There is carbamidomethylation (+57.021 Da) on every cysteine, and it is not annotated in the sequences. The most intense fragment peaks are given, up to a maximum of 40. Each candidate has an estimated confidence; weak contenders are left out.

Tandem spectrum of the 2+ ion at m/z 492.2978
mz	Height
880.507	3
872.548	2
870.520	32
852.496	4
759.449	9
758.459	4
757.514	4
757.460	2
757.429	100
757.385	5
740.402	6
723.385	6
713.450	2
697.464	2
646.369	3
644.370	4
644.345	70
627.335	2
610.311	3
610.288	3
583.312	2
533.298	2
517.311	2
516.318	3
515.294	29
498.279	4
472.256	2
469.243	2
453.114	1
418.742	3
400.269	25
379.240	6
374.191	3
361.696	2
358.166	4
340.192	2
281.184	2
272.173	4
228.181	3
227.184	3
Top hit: LLIEDKPR (99%)
Molecular formula: C44H78N12O13
Theoretical neutral mass: 982.5811 Da
Precursor mass error: -0.1 ppm
Explained intensity: 75%
Bond coverage: 6 of 7
From protein: Small ribosomal subunit protein uS3c (rps3, P56798)
Position in protein: 83-90
Organism: Arabidopsis thaliana
Measured neutral mass: 982.581 Da
Assigned peaks: 272.173 is y2; 358.166 is internal IED; 400.269 is y3; 498.279 is y4-NH3; 515.294 is y4; 644.345 is y5; 740.402 is y6-NH3; 757.429 is y6; 852.496 is y7-H2O; 870.520 is y7

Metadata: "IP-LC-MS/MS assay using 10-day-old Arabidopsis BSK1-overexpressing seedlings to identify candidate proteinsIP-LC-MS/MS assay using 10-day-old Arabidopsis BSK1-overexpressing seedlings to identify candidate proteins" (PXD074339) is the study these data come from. Sample from Arabidopsis thaliana. Conditions of this sample: material: seedlings; time: 10 days; extract: anti-GFP immunoprecipitation. The protease used was trypsin. Fragment spectra were generated by CID and measured on timsTOF Pro.